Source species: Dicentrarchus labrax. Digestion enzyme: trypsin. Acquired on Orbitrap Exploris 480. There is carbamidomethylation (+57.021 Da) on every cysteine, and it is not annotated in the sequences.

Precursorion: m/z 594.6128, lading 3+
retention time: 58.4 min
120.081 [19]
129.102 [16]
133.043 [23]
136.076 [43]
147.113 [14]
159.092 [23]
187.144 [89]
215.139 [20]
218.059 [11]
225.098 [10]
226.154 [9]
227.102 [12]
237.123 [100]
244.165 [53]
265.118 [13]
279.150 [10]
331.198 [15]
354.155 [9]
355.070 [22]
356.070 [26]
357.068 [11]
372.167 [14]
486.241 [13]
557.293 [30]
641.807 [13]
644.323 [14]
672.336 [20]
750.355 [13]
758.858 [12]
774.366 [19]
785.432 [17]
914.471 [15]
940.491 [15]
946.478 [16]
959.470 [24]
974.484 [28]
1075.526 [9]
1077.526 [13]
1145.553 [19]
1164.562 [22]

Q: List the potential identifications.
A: TLCGWSYELSVHSSR (very strong, 98%)

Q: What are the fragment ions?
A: y4 486.241; y6 672.336; y7 785.432; y8 914.471; y9 1077.526; y10 1164.562; b2 215.139; a2 187.144; imm C(cam) 133.043; imm Y 136.076; imm W 159.092
Probably mixed in: TYFSHWSDLSPESPK, 3+, precursor 594.28. Ions: y1 147.113; y2 244.165; b2 265.118; y3 331.198; y5 557.293; y6 644.323; y9 959.470; y10 1145.553